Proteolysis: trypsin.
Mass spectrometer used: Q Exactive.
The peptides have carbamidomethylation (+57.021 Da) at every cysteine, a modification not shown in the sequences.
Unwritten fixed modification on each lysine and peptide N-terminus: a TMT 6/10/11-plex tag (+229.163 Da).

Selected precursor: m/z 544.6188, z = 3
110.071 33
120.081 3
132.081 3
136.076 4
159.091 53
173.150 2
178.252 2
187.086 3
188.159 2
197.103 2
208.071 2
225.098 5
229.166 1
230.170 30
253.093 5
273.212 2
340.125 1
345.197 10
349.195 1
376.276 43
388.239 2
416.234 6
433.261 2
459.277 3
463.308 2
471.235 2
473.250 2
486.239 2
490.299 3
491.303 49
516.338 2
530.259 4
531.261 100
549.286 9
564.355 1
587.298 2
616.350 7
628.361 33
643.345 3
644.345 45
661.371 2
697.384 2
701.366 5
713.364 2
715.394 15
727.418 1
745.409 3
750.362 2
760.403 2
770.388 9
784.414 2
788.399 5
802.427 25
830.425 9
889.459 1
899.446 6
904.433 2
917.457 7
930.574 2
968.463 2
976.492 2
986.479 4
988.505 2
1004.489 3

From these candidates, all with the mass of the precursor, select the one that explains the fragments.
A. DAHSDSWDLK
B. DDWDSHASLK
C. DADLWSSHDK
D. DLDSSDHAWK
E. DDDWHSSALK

DADLWSSHDK, labeled C. A count of matched b and y ions gives 3 for A, 2 for B, 13 for C, 2 for D and 2 for E.

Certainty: 99%
Assignments:
y(1)+: 376.276
y(2)+: 491.303
y(3)+: 628.361
y(4)+: 715.394
y(5)+: 802.427
y(6)+: 988.505
b(1)+: 345.197
b(2)+: 416.234
b(3)+: 531.261
b(4)+: 644.345
b(5)+: 830.425
b(6)+: 917.457
b(7)+: 1004.489
y(4)-H2O+: 697.384
y(4)-H2O++: 349.195
y(5)-H2O+: 784.414
y(6)-NH3++: 486.239
b(6)-H2O+: 899.446
b(7)-H2O+: 986.479
a(2)+: 388.239
a(4)+: 616.350
a(6)+: 889.459
a(7)+: 976.492
int(SH-CO): 197.103
int(SH): 225.098
int(HD): 253.093
int(SHD): 340.125
immonium H: 110.071
immonium W: 159.091
tag ion: 230.170